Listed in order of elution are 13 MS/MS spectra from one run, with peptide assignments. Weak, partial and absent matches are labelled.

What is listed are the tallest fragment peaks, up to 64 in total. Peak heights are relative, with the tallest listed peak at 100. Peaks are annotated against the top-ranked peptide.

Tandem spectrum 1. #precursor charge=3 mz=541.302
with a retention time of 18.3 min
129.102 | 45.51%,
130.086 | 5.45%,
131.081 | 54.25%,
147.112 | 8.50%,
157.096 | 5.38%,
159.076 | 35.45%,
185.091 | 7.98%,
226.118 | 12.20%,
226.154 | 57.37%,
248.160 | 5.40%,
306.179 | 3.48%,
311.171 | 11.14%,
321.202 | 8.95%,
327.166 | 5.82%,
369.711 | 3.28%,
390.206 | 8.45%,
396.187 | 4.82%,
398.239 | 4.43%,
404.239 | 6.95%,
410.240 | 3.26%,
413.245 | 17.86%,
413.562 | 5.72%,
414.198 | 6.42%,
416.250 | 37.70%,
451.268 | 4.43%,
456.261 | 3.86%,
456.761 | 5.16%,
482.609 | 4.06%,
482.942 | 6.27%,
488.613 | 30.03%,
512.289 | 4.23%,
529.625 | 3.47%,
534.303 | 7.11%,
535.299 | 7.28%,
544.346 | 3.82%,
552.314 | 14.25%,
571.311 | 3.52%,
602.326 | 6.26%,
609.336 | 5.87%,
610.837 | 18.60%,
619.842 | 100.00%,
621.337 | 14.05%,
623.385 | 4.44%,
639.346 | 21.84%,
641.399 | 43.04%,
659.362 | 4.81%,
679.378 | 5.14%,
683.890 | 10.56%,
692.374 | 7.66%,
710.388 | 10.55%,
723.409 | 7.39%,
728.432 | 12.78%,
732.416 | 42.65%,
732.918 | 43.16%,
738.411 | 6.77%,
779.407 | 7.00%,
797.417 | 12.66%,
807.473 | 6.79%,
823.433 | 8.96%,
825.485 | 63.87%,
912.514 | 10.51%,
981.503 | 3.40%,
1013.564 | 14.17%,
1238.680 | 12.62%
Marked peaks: no assignments
Hits: unknown

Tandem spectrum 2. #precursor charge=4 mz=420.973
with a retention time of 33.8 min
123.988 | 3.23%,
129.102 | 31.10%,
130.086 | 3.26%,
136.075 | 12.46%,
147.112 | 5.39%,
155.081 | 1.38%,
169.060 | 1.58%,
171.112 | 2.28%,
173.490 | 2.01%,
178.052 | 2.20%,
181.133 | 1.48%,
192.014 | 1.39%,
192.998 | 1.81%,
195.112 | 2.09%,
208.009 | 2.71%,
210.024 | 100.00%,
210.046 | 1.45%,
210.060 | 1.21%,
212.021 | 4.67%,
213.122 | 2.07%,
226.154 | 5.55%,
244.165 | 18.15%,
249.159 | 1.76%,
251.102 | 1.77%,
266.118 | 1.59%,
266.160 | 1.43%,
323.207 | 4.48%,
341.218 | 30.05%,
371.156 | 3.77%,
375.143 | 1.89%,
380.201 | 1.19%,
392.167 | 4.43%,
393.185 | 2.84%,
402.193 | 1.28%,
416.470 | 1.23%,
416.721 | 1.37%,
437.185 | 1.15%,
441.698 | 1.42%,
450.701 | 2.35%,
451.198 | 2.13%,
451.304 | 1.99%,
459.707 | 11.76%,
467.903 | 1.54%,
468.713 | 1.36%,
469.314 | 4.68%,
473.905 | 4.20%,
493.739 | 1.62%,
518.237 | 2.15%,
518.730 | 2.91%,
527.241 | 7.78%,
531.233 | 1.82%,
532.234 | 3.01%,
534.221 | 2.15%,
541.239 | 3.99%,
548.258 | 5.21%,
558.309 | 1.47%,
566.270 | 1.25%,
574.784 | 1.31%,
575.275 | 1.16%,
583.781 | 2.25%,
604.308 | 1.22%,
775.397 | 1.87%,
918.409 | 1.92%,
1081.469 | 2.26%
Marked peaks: y1 147.112, y2 244.165, y3 341.218, y3++ 171.112, y4 469.314, y6+++ 249.159, y10++ 558.309, b5 566.270, b9++ 468.713, y1-H2O 129.102, y1-NH3 130.086, y2-H2O 226.154, y3-H2O 323.207, y4-H2O 451.304, b2-H2O 169.060, b5-H2O 548.258, b8-H2O++ 402.193, b9-H2O 918.409, b9-H2O++ 459.707, b10-H2O 1081.469, b10-H2O++ 541.239, p-H2O++++ 416.470, p-NH3++++ 416.721, internal-PGTD 371.156, internal-PGTDY 534.221, imm Y 136.075
Hits:
1. EGNHKPGTDYLKPPK 90%
Theoretical neutral mass: 1679.8631 Da
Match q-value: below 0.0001
Protein match: Arginase-1 (Arg1, Q61176)
Taxon: Mus musculus

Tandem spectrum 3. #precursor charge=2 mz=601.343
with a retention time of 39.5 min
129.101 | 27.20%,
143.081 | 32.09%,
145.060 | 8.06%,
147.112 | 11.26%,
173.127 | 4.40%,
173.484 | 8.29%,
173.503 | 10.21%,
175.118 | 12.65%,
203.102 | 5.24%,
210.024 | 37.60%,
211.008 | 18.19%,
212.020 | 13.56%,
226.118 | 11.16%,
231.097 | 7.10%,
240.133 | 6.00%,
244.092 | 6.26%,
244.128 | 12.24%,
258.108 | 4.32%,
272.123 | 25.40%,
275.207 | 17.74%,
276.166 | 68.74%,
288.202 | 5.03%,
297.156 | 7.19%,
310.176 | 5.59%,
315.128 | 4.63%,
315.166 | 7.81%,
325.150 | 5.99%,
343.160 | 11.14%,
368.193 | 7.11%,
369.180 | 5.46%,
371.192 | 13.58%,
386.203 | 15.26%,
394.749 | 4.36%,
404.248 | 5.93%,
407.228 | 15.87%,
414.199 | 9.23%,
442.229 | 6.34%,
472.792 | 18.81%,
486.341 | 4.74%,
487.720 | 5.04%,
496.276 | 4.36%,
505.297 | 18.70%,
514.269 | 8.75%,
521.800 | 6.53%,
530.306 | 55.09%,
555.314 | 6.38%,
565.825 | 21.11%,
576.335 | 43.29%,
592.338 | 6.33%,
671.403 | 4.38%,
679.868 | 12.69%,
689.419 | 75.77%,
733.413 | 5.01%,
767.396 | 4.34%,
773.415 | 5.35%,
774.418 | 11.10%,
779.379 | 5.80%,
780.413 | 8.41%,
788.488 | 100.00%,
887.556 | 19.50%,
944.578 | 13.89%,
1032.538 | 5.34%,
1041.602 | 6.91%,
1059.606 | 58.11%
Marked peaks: y1 147.112, y5 576.335, y6 689.419, y7 788.488, y7++ 394.749, b4 414.199, y1-H2O 129.101, y6-H2O 671.403, a4 386.203, p-H2O++ 592.338
Hits:
1. LNADVLKTAEK 90%
Theoretical neutral mass: 1200.6714 Da
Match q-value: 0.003
Protein match: GTPase-activating protein and VPS9 domain-containing protein 1 (Gapvd1, Q6PAR5)
Taxon: Mus musculus

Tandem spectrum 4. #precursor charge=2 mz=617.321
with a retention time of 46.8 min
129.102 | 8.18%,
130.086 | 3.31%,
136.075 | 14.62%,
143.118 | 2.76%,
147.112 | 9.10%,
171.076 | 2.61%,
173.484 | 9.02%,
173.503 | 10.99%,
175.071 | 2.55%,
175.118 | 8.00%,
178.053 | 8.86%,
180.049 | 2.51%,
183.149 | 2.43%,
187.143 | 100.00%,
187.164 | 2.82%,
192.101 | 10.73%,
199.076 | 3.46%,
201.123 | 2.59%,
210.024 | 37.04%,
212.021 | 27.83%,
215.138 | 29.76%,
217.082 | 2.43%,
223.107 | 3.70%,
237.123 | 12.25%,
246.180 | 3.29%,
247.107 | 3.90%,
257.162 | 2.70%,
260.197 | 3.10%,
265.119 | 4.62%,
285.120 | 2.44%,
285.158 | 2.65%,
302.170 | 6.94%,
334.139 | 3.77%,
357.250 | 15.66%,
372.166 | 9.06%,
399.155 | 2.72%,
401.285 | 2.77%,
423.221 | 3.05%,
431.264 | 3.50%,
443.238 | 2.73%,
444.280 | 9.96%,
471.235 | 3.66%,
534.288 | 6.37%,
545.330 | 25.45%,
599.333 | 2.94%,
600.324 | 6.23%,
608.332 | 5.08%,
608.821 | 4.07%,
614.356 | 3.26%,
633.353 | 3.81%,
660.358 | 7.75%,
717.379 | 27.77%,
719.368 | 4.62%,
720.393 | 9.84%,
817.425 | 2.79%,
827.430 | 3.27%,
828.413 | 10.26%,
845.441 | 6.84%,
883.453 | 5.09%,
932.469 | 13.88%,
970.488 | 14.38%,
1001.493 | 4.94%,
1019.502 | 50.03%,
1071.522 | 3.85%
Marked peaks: no assignments
Hits: unknown

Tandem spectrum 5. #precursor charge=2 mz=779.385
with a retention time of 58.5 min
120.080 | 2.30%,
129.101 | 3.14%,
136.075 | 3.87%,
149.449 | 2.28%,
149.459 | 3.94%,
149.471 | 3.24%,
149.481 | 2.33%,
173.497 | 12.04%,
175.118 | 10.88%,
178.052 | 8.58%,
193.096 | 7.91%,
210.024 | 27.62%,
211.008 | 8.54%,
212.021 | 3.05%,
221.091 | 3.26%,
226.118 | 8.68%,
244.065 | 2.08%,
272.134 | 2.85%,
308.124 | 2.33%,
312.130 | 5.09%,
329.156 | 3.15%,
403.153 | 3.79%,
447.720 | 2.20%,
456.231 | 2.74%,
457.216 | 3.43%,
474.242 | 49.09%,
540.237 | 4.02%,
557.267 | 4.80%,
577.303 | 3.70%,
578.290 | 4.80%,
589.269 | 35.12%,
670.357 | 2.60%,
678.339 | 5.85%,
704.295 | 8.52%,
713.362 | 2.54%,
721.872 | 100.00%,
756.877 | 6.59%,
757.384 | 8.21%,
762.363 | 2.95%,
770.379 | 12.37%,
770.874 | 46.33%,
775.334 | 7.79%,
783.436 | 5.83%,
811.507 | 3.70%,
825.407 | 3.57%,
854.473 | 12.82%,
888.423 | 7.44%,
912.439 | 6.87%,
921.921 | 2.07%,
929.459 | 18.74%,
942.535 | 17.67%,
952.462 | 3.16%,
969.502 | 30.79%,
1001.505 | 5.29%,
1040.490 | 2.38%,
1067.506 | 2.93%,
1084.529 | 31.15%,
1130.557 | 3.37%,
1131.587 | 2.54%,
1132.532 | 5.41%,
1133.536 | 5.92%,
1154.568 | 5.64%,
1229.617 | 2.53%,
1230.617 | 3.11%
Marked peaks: no assignments
Hits: unassigned

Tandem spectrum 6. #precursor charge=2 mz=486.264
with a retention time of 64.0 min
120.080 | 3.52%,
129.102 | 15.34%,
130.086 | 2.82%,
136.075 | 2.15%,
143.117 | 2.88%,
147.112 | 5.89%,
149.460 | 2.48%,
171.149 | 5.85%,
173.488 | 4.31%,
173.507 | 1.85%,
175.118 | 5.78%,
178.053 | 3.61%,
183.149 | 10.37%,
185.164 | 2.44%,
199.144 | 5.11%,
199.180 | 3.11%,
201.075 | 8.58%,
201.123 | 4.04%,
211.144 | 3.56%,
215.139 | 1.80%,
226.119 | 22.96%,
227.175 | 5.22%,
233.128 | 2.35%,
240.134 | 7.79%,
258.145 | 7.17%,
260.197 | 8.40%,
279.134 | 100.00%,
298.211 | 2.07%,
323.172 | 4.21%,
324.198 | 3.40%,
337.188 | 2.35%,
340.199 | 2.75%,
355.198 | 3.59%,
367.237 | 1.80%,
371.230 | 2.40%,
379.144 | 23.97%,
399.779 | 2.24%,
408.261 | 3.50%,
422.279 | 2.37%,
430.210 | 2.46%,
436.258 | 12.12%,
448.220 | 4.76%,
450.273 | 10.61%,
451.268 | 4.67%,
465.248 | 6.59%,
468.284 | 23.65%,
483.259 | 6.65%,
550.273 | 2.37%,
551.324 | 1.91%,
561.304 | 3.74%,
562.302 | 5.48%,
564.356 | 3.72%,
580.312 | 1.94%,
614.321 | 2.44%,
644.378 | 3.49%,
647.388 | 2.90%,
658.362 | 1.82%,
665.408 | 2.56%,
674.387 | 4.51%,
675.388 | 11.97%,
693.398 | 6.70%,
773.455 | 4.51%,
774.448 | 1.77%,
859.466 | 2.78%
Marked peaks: no assignments
Hits: no confident match

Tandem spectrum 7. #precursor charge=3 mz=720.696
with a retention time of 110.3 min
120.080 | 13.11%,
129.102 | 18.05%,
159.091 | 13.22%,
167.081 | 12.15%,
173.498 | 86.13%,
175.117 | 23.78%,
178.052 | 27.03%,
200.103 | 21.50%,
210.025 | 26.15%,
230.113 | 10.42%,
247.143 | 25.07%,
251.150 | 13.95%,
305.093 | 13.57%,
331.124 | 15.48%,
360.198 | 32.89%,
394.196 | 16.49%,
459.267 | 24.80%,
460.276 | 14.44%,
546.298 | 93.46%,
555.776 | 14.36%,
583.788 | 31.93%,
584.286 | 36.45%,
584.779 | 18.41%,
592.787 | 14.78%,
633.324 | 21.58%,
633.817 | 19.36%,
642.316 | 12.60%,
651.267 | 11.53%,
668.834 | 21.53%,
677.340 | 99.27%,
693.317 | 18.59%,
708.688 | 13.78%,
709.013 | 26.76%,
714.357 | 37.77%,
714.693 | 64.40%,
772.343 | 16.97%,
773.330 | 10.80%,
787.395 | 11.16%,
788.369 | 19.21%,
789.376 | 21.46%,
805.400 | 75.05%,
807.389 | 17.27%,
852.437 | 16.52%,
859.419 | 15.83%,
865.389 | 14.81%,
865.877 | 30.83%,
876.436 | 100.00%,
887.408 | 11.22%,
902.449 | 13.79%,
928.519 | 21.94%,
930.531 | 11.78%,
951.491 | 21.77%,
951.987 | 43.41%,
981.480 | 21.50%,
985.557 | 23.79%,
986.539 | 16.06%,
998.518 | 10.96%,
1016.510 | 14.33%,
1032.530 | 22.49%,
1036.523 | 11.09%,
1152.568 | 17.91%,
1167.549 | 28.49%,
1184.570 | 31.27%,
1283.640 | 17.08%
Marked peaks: no assignments
Hits: no peptide assigned

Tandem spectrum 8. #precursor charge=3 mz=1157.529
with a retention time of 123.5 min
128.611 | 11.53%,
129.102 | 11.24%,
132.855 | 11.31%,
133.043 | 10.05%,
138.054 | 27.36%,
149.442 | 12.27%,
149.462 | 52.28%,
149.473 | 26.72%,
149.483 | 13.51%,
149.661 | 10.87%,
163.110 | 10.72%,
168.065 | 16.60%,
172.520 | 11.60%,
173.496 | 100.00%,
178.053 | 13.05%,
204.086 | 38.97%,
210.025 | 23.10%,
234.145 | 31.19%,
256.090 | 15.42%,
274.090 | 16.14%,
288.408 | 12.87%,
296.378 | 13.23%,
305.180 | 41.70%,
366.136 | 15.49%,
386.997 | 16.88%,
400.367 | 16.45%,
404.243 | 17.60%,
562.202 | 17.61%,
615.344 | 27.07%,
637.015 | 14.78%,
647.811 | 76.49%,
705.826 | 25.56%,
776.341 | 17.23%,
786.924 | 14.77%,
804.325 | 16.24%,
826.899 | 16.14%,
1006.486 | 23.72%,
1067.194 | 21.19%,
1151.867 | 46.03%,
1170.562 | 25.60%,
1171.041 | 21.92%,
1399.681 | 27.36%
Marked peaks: no assignments
Hits: none found

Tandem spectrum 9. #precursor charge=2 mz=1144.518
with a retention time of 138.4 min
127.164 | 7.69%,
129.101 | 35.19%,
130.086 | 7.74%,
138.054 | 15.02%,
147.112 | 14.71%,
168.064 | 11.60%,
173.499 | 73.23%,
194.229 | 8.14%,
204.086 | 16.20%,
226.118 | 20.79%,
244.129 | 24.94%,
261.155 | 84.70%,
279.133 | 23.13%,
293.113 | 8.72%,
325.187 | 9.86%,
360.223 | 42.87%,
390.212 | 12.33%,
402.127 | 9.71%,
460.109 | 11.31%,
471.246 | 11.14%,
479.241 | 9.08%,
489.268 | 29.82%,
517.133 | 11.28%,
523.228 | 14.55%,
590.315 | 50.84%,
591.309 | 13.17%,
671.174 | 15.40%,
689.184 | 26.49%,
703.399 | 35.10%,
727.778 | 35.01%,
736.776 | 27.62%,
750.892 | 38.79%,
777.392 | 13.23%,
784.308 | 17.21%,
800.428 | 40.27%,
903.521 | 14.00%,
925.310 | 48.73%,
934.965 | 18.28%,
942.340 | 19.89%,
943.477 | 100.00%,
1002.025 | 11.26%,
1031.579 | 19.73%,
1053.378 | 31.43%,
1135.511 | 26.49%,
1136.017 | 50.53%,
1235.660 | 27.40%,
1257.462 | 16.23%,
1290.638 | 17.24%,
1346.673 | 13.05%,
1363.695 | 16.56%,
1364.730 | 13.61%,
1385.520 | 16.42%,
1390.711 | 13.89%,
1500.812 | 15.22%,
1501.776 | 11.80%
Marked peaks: no assignments
Hits: no reliable match

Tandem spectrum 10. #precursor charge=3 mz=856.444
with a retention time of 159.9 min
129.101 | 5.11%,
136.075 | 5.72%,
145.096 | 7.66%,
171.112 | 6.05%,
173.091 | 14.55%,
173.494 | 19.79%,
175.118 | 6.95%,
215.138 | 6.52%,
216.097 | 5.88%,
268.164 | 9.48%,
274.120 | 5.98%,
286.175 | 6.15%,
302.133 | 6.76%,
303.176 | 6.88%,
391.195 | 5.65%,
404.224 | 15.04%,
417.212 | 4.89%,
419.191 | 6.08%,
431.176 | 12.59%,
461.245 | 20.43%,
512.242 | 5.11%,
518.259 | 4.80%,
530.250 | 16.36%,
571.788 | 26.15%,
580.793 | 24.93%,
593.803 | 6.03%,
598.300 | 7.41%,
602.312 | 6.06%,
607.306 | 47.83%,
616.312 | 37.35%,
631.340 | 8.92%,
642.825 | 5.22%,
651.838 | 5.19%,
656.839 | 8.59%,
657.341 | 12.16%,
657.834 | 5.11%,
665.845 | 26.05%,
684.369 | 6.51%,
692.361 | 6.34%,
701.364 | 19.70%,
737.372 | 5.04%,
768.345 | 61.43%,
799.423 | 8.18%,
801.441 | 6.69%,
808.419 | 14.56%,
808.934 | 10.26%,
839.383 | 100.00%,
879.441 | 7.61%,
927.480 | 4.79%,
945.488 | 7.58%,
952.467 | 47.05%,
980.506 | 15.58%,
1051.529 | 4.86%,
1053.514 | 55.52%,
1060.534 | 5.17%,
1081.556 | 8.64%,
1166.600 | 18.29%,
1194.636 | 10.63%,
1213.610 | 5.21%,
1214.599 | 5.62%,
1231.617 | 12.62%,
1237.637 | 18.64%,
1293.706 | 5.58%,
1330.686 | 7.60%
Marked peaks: y1 175.118, y2 303.176, y3 404.224, y4 461.245, y6 768.345, y7 839.383, y8 952.467, y9 1053.514, y10 1166.600, y11 1237.637, b2 173.091, b3 302.133, b4 431.176, b5 530.250, b9 945.488, b11++ 580.793, b12 1231.617, b12++ 616.312, b13 1330.686, b13++ 665.845, b14++ 701.364, b19++ 980.506, y9-H2O++ 518.259, b9-H2O 927.480, b11-H2O++ 571.788, b12-H2O 1213.610, b12-NH3 1214.599, b12-H2O++ 607.306, b13-H2O++ 656.839, b14-H2O++ 692.361, b16-H2O++ 799.423, a2 145.096, internal-AV 171.112, internal-LT 215.138, internal-NT 216.097, internal-ALT-H2O 268.164, internal-ALT 286.175, b13-H2O++ 13C 657.341
Hits:
1. TAEEVKSTVNTAVALTLAC[+57.0215]FGTQR 99%
Theoretical neutral mass: 2566.3061 Da
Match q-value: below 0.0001
Protein match: Arginase-1 (Arg1, Q61176)
Taxon: Mus musculus
Looks chimeric with: TPGYVITPYTMDLLK, charge 2, m/z 856.45; its peaks: b4 419.191, b6 631.340, y9 1081.556, y10 1194.636, y11 1293.706

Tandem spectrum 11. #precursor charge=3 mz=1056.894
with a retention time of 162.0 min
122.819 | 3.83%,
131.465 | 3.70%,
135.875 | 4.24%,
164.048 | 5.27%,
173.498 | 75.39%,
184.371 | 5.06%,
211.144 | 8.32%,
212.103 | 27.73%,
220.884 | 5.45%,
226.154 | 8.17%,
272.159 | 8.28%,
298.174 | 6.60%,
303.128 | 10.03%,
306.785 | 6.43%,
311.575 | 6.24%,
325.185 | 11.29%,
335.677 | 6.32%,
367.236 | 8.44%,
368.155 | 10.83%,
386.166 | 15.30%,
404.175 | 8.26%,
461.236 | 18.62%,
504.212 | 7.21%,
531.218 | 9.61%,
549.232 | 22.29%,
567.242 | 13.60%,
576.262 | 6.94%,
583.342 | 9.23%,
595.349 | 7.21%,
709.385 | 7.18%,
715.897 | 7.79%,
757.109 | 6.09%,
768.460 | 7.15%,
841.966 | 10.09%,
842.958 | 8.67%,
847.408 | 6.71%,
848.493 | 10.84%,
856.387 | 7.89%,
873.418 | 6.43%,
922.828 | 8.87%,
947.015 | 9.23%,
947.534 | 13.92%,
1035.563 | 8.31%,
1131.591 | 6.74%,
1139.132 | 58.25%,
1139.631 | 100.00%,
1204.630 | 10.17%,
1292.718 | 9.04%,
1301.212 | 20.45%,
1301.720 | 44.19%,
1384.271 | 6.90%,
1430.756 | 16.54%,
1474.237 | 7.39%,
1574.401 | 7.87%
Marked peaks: no assignments
Hits: none found

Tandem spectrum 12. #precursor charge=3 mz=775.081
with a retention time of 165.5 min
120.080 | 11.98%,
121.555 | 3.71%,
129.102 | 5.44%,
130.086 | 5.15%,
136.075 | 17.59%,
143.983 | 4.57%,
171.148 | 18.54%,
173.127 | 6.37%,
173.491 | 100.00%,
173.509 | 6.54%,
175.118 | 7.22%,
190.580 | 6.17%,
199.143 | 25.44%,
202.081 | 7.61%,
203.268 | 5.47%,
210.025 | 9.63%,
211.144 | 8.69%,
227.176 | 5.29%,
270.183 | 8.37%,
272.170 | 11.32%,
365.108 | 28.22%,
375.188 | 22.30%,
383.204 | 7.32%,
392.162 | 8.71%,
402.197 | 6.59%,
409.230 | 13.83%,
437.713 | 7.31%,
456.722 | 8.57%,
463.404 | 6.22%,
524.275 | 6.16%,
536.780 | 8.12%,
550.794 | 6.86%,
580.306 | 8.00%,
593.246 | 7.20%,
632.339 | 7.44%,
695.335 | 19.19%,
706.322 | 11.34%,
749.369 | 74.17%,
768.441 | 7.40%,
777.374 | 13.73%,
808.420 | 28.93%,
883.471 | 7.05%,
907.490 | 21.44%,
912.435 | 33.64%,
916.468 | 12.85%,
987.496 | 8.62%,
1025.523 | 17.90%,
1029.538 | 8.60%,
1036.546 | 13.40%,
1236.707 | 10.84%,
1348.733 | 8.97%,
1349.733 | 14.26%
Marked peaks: y1 175.118, y2 272.170, y3 409.230, y6 749.369, y6++ 375.188, y7 912.435, y7++ 456.722, y8 1025.523, y11 1348.733, b2 199.143, b3 270.183, a2 171.148, internal-PFM[+15.9949] 392.162, internal-PFM[+15.9949]SNI 706.322, imm F 120.080, imm Y 136.075, y11 13C 1349.733
Hits:
1. VVAPFM[+15.9949]SNIPLLLYPQDHPR 90%
Theoretical neutral mass: 2322.2195 Da
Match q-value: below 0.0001
Protein match: Prosaposin (Psap, Q61207)
Taxon: Mus musculus
Looks chimeric with: SVAHLFIDETSSEVLDELYR, charge 3, m/z 775.05; its peaks: y4 580.306, y5 695.335, b7 768.441, y6 808.420, b8 883.471, y7 907.490

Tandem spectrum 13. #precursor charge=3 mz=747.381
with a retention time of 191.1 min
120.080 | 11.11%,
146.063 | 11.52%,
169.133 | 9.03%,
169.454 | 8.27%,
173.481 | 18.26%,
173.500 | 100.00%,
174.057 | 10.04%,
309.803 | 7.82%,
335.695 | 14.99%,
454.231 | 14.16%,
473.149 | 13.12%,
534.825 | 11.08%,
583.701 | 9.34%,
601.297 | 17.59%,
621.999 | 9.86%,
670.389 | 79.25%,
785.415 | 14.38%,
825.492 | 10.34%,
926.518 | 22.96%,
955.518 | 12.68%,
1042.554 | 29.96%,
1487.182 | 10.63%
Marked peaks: y6 670.389, y6++ 335.695, y7 785.415, y9 955.518, y10 1042.554, b1 174.057, a1 146.063, internal-PLQD 454.231, internal-PLQDF 601.297, imm F 120.080
Hits:
1. [+42.0106]-MEPVPLQDFVSGLDPTSLPR 90%
Theoretical neutral mass: 2239.1195 Da
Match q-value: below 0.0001
Protein match: Protein THEMIS2 (Themis2, Q91YX0)
Taxon: Mus musculus

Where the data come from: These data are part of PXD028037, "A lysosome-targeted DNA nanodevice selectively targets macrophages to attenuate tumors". The sample was prepared from Mus musculus. Proteolysis was carried out with trypsin. Recorded with HCD fragmentation (instrument: Orbitrap Fusion Lumos).